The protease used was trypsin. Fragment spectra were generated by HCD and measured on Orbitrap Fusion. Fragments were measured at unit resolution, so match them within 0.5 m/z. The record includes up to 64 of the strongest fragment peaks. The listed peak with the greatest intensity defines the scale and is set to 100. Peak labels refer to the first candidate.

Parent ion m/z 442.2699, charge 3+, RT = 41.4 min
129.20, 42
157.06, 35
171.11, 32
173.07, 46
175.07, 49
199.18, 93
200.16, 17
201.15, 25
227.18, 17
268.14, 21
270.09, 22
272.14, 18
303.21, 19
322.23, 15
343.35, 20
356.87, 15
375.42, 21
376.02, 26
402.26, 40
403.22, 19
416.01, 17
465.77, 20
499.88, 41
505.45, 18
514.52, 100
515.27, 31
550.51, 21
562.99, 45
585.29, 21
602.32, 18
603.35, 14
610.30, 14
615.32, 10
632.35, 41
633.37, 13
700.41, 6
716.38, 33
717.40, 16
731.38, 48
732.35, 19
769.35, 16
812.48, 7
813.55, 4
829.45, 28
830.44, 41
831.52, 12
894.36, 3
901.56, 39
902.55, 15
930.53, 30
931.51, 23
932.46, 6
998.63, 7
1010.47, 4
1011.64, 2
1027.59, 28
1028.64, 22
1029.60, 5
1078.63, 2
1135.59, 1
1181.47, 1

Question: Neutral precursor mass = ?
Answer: Mass (neutral) 1323.788 Da, computed as (m/z − 1.00728) × 3.

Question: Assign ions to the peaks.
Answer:
- 175.07: y1 +R
- 303.21: y2 +K
- 402.26: y3 +V
- 602.32: y5 +SI
- 716.38: y6 +N
- 829.45: y7 +L
- 930.53: y8 +T
- 465.77: y8(2+)
- 1027.59: y9 +P
- 514.52: y9(2+)
- 343.35: y9(3+)
- 562.99: y10(2+) +P
- 201.15: b2 +LS
- 157.06: y1-H2O
- 585.29: y5-NH3
- 812.48: y7-NH3
- 1010.47: y9-NH3
- 505.45: y9-H2O(2+)
- 173.07: a2
- 270.09: a3
- 717.40: y6 M+1
- 813.55: y7-NH3 M+1
- 1011.64: y9-NH3 M+1
- 1028.64: y9 M+1

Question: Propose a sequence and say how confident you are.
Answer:
* LSPPTLNSIVKR	99%

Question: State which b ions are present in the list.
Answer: b2.

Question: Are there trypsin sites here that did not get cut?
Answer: The count is 1, after K11.